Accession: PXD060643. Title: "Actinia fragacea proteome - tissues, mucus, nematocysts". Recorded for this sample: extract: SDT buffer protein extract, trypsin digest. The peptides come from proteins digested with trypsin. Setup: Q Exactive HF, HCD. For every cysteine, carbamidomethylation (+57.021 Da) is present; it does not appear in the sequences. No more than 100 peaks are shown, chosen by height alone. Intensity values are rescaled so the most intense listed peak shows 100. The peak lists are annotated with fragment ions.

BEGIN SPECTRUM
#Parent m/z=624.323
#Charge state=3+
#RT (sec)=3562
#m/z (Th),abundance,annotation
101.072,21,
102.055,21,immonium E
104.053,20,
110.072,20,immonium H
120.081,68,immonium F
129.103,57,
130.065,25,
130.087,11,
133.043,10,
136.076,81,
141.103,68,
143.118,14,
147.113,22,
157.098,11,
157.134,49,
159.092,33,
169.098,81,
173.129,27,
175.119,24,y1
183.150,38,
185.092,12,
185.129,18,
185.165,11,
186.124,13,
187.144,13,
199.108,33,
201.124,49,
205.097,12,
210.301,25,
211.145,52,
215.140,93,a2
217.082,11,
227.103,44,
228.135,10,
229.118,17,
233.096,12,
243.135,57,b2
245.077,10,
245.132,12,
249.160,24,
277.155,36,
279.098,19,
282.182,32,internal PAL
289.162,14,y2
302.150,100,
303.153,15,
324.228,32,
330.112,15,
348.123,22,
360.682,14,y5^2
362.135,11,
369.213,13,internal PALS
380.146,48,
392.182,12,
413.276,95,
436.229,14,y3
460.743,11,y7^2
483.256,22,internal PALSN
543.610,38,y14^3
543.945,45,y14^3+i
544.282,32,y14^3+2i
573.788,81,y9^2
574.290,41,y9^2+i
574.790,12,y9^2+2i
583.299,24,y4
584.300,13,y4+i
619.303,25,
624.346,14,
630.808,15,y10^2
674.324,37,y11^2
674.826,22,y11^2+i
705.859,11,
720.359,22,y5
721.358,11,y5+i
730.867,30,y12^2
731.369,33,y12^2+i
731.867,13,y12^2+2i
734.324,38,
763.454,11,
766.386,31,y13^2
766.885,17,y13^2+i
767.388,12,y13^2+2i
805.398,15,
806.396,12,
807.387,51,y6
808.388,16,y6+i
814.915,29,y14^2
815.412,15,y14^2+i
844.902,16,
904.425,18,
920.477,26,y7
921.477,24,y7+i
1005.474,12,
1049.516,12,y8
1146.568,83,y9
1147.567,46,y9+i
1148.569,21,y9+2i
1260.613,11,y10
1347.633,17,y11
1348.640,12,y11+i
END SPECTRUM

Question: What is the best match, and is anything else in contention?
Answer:
1. LEPALSNPEISHFFNR [0.99]